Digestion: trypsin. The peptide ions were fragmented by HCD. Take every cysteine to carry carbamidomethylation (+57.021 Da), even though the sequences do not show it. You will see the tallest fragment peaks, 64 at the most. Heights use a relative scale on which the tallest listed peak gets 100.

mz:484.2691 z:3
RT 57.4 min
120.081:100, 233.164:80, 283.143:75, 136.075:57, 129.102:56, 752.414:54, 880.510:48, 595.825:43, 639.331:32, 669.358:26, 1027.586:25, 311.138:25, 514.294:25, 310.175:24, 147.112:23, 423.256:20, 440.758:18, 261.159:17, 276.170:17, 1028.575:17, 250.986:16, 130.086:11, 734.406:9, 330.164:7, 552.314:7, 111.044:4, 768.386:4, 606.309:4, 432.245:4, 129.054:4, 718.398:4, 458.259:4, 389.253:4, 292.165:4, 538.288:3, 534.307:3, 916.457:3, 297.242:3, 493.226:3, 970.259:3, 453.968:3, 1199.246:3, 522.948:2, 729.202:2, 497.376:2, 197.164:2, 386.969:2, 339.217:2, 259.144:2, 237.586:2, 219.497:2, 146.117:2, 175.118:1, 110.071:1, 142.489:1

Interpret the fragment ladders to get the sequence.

The uncharged mass of the precursor at m/z 484.2691 (3+) is 1449.785 Da.

Beginning at water plus a proton (19.018), read the y ions from the C-terminus:
y1 147.112: +128.094 = K
y2 310.175: +163.063 = Y
y3 423.256: +113.081 = L/I
y4 538.288: +115.032 = D
y5 639.331: +101.043 = T
y6 752.414: +113.083 = L/I
y7 880.510: +128.096 = K
y8 1027.586: +147.076 = F
Gap between the last y ion and the whole peptide (MH+): 423.21 = a gap of unknown composition

From these steps alone: <gap 423.21>FKLTDLYK. Leu and Ile weigh the same, so both are written L.

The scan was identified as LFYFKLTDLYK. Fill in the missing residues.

LFY accounts for the 423.21 gap (calc. 423.216).
Calculated mass 1449.791 Da; observed 1449.785 Da.

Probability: 0.99
Assigned peaks: 120.081 (F immonium); 129.102 (y1-H2O); 130.086 (y1-NH3); 136.075 (Y immonium); 147.112 (y1); 233.164 (a2); 261.159 (b2); 276.170 (FK internal); 283.143 (FY-CO internal); 292.165 (y2-H2O); 310.175 (y2); 311.138 (FY internal); 330.164 (LTD internal); 389.253 (FKL internal); 423.256 (y3); 432.245 (y7-NH3++); 440.758 (y7++); 458.259 (KLTD internal); 493.226 (TDLY internal); 514.294 (y8++); 538.288 (y4); 552.314 (YFKL internal); 595.825 (y9++); 639.331 (y5); 669.358 (y10++); 734.406 (y6-H2O); 752.414 (y6); 880.510 (y7); 1027.586 (y8)